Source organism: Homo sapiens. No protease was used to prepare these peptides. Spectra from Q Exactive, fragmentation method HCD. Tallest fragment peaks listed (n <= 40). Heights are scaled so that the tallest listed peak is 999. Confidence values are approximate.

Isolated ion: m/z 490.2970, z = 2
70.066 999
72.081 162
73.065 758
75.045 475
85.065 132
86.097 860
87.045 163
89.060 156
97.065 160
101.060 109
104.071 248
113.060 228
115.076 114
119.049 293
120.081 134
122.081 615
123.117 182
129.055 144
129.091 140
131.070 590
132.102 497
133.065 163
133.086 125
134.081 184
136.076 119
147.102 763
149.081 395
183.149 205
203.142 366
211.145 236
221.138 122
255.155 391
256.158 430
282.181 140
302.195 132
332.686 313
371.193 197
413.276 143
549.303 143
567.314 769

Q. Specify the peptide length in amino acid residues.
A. Number of residues: 9.

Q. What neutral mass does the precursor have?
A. Take the m/z, subtract 1.00728, multiply what remains by 2, and you get 978.579 Da.

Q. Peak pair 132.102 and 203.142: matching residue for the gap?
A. Spacing 71.040 -> alanine (A), residue mass 71.037.

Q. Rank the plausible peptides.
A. QELPVPLAL, probability 95%

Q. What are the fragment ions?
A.
70.07 → imm P
86.10 → imm L/I
567.31 → b5
132.10 → y1
203.14 → y2
371.19 → b3
72.08 → imm V
413.28 → y4
549.30 → b5-H2O
282.18 → int. PLA

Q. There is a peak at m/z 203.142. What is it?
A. At m/z 203.142: y2, corresponding to the last 2 residues (AL), charge 1+.

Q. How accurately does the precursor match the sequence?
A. Theoretical m/z = 490.2948, thus error = +4.6 ppm.

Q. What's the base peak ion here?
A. At m/z 70.066: imm P, corresponding to the immonium ion of proline.